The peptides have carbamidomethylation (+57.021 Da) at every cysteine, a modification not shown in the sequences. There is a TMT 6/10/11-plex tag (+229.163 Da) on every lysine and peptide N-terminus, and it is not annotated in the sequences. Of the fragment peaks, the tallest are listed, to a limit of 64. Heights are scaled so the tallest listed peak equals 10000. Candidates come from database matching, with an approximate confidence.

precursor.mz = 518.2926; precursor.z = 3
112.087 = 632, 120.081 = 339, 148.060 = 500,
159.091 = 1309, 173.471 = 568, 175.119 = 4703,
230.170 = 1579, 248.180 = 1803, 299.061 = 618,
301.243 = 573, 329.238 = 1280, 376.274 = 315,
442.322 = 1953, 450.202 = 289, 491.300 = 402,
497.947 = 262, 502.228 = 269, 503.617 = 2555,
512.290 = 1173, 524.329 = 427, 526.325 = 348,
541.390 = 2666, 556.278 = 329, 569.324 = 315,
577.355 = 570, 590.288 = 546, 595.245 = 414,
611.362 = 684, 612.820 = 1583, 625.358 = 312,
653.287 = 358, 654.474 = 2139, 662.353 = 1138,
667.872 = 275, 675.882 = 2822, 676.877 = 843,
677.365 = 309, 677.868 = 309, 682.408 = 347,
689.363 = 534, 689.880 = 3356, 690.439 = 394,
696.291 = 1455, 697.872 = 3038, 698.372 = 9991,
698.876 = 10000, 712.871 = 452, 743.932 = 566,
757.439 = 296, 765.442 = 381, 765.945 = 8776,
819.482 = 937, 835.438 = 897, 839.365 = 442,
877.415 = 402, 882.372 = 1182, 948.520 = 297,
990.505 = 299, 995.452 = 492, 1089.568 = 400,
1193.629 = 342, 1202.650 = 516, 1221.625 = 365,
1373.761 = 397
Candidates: {"VIVLWTANTER, carrying a sodium ion in place of a proton (+21.982 Da) at an undetermined site": "good, 90%"}
Protein match: inositol-3-phosphate synthase (CTHT_0052500, G0SDP4)
Taxon: Chaetomium thermophilum
Interpreted peaks: 112.087 imm. R-NH3 | 159.091 imm. W | 175.119 y1 | 230.170 tag ion | 301.243 a1 | 329.238 b1 | 442.322 b2 | 450.202 y7++ | 512.290 parent-H2O+++ | 541.390 b3 | 556.278 y9++ | 595.245 y5-NH3 | 612.820 y10++ | 654.474 b4 | 696.291 y6-NH3 | 882.372 y7-NH3 | 995.452 y8-NH3

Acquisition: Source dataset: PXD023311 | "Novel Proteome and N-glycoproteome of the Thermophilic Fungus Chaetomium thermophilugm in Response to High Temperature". Source species: Thermochaetoides thermophila. Experimental condition: strain: CGMCC 3.17990; material: mycelium; medium: CCM medium; time: 3 days growth; temperature: 30, 50 and 55 °C mixed in one TMT set; fraction: 9. Protease: trypsin. Mass spectrometer Q Exactive Plus, fragmentation HCD.